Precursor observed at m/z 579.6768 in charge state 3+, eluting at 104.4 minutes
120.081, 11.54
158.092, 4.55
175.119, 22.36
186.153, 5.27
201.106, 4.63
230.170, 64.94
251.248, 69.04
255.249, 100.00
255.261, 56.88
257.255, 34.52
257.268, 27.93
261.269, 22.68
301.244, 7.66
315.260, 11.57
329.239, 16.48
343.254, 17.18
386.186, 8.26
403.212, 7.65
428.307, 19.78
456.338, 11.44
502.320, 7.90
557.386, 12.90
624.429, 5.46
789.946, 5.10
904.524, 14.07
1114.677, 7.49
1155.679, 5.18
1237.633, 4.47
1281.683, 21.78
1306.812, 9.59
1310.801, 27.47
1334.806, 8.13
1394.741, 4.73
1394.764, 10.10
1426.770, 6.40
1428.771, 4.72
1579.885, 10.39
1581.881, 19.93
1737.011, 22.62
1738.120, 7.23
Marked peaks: 175.119 [y1 +R] | 403.212 [y3 +PM] | 904.524 [y6 +SGK(tmt)] | 1281.683 [y9 +TFE] | 1394.764 [y10 +I] | 343.254 [b1 +(tmt)-L] | 456.338 [b2 +I] | 557.386 [b3 +T] | 1334.806 [b8] | 158.092 [y1-NH3] | 386.186 [y3-NH3] | 315.260 [a1] | 1306.812 [a8] | 1737.011 [precursor] | 502.320 [int(SGK(tmt))] | 120.081 [F immonium] | 230.170 [whole tag]
Sequence: (tmt)-LITFESGK(tmt)PMR, very high
Modifications: a TMT 6/10/11-plex tag on the N-terminus and a TMT 6/10/11-plex tag on K8
Elemental formula: C73[13C]8H135N17[15N]2O20S
Monoisotopic mass: 1736.0061 Da
Share of listed intensity explained: 36%
Cleavages seen: 6 of 10
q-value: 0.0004
Organism: Cyprinodon variegatus
Measured neutral mass: 1736.009 Da

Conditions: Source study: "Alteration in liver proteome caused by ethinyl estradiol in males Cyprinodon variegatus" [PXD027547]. Sample from Cyprinodon variegatus. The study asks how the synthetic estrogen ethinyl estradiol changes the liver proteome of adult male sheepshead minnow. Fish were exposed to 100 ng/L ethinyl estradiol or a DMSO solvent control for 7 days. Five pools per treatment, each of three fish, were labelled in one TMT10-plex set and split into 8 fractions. Sample details: run type: fraction series; material: liver; sex: male; TMT mix: 5 ethinyl estradiol 100 ng/L pools and 5 solvent control (DMSO) pools; time: 7 days exposure. Enzyme used for proteolysis: trypsin. Data were collected on LTQ Orbitrap Elite.